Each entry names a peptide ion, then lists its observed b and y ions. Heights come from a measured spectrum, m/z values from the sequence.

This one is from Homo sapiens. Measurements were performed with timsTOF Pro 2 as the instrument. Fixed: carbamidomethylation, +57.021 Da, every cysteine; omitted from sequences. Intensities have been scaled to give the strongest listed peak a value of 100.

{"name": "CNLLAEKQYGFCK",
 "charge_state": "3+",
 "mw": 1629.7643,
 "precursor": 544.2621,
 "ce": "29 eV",
 "mass": [275.081, 307.143, 388.165, 454.212, 465.729, 501.249, 511.233, 530.250, 565.769, 572.286, 589.287, 622.311, 674.297, 678.853, 701.329, 802.355, 829.424, 930.450, 957.482, 1059.493, 1130.530, 1243.614],
 "ab": [29, 100, 33, 30, 55, 30, 59, 37, 86, 42, 39, 75, 93, 31, 27, 61, 25, 11, 18, 12, 31, 17],
 "ann": ["b2", "y2", "b3", "y3", "y7 2+", "b4", "y4", "y8 2+", "y9 2+", "b5", "b10 2+", "y10 2+", "y5", "y11 2+", "b6", "y6", "b7", "y7", "b8", "y8", "y9", "y10"]}

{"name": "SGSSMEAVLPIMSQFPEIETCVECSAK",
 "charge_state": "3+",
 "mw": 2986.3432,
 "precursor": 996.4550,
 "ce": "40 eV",
 "mass": [319.125, 465.213, 542.226, 579.208, 594.255, 650.245, 693.324, 711.816, 749.313, 785.350, 849.379, 862.398, 954.402, 958.415, 1063.484, 1072.534, 1083.445, 1120.026, 1169.560, 1205.079, 1325.571, 1422.624, 1569.692],
 "ab": [65, 14, 66, 66, 57, 32, 79, 92, 57, 46, 46, 51, 51, 60, 66, 27, 34, 100, 28, 61, 12, 51, 47],
 "ann": ["b4", "y4", "y9 2+", "b6", "y5", "b7", "y6", "y12 2+", "b8", "y13 2+", "y14 2+", "b9", "y8", "y16 2+", "y18 2+", "b11", "y9", "y19 2+", "y20 2+", "y21 2+", "y11", "y12", "y13"]}

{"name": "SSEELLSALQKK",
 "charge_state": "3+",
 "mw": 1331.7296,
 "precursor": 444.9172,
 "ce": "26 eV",
 "mass": [275.208, 304.114, 337.713, 394.255, 403.266, 433.157, 450.797, 515.319, 516.350, 546.241, 579.840, 587.388, 623.356, 674.420, 787.504, 900.588, 1029.630],
 "ab": [33, 27, 45, 32, 17, 27, 19, 66, 49, 32, 52, 33, 37, 100, 60, 24, 26],
 "ann": ["y2", "b3", "y6 2+", "y7 2+", "y3", "b4", "y8 2+", "y9 2+", "y4", "b5", "y10 2+", "y5", "y11 2+", "y6", "y7", "y8", "y9"]}

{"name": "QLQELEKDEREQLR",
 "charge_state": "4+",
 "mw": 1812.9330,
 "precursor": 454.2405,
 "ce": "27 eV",
 "mass": [242.150, 288.203, 351.206, 370.208, 415.728, 416.262, 473.241, 499.251, 537.289, 545.304, 601.810, 658.352, 701.405, 722.873, 741.378, 786.902, 820.418, 830.448, 945.475, 984.500, 1113.542],
 "ab": [14, 8, 9, 10, 88, 7, 46, 9, 100, 8, 48, 66, 4, 34, 9, 11, 6, 10, 8, 4, 8],
 "ann": ["b2", "y2", "y5 2+", "b3", "y6 2+", "y3", "y7 2+", "b4", "y8 2+", "y4", "y9 2+", "y10 2+", "y5", "y11 2+", "b6", "y12 2+", "b13 2+", "y6", "y7", "b8", "b9"]}

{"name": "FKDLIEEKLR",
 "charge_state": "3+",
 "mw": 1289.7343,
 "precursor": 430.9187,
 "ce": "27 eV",
 "mass": [276.171, 288.203, 337.695, 391.198, 394.237, 416.298, 504.282, 508.293, 545.341, 572.340, 617.366, 674.383, 787.467, 900.551, 1015.578],
 "ab": [39, 24, 35, 31, 27, 42, 33, 65, 100, 21, 30, 81, 70, 9, 20],
 "ann": ["b2", "y2", "y5 2+", "b3", "y6 2+", "y3", "b4", "y8 2+", "y4", "y9 2+", "b5", "y5", "y6", "y7", "y8"]}

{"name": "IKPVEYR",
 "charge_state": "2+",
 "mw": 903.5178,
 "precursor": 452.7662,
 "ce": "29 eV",
 "mass": [338.182, 467.225, 566.293, 567.350, 663.346, 791.441],
 "ab": [33, 15, 22, 1, 100, 8],
 "ann": ["y2", "y3", "y4", "b5", "y5", "y6"]}

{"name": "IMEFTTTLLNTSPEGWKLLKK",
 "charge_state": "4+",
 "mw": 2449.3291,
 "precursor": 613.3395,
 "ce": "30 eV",
 "mass": [374.174, 388.292, 521.243, 549.837, 593.353, 622.291, 629.471, 643.877, 700.898, 757.440, 813.983, 815.550, 824.386, 1050.554, 1098.667, 1185.699],
 "ab": [87, 25, 31, 62, 95, 86, 84, 85, 47, 100, 56, 23, 31, 19, 33, 33],
 "ann": ["b3", "y3", "b4", "y9 2+", "y10 2+", "b5", "y5", "y11 2+", "y12 2+", "y13 2+", "y14 2+", "y6", "b7", "b9", "y9", "y10"]}

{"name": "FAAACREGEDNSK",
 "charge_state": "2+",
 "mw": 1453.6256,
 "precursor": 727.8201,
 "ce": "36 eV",
 "mass": [219.113, 234.145, 290.150, 348.188, 806.361, 863.383, 934.422, 992.425, 1094.453, 1221.495, 1236.527],
 "ab": [51, 100, 63, 61, 26, 37, 52, 61, 65, 45, 39],
 "ann": ["b2", "y2", "b3", "y3", "b7", "b8", "y8", "b9", "y9", "b11", "y11"]}